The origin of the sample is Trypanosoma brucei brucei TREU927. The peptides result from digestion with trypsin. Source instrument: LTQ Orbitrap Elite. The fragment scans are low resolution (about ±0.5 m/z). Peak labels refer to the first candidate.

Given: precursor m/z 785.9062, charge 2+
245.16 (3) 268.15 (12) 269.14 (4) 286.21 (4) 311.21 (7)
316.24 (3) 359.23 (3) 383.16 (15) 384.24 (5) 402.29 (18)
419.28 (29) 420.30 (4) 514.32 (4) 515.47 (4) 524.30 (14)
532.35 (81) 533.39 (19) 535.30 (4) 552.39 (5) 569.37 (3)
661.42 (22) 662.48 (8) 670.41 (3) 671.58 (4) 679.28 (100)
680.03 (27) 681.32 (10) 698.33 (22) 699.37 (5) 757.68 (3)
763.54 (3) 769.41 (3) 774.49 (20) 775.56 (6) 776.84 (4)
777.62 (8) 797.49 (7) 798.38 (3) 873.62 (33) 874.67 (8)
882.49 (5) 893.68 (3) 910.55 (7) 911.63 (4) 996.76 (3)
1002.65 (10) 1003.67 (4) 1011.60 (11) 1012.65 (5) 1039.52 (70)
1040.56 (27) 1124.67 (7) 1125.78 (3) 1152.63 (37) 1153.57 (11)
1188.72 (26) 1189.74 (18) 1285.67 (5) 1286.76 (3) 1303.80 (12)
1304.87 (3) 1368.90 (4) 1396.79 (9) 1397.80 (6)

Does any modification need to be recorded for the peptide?
Yes. The peptide carries the following: cyclisation to pyroglutamate on the N-terminus.

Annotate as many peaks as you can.
419.28 is y(3) +PFR; 532.35 is y(4) +I; 661.42 is y(5) +E; 774.49 is y(6) +I; 873.62 is y(7) +V; 1002.65 is y(8) +E; 1188.72 is y(9) +W; 1303.80 is y(10) +D; 268.15 is b(2) +[-17.0265]-QR; 383.16 is b(3) +D; 569.37 is b(4) +W; 698.33 is b(5) +E; 797.49 is b(6) +V; 910.55 is b(7) +I; 1039.52 is b(8) +E; 1152.63 is b(9) +I; 1396.79 is b(11) +PF; 402.29 is y(3)-NH3; 514.32 is y(4)-H2O; 1285.67 is y(10)-H2O; 552.39 is b(4)-NH3; 681.32 is b(5)-NH3; 670.41 is a(5); 769.41 is a(6); 882.49 is a(7); 1011.60 is a(8); 1124.67 is a(9); 384.24 is b(3) M+1; 420.30 is y(3) M+1; 533.39 is y(4) M+1; 662.48 is y(5) M+1; 699.37 is b(5) M+1; 775.56 is y(6) M+1; 798.38 is b(6) M+1; 874.67 is y(7) M+1; 911.63 is b(7) M+1; 1003.67 is y(8) M+1; 1040.56 is b(8) M+1; 1153.57 is b(9) M+1; 1189.74 is y(9) M+1; 1304.87 is y(10) M+1; 1397.80 is b(11) M+1

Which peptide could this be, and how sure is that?
[-17.0265]-QRDWEVIEIPFR (99%)

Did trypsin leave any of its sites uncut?
The missed-cleavage count is 1, with no cut after R2.

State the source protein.
Uncharacterized protein (Tb08.4A8.150, Q57UZ6), residues 101 to 112.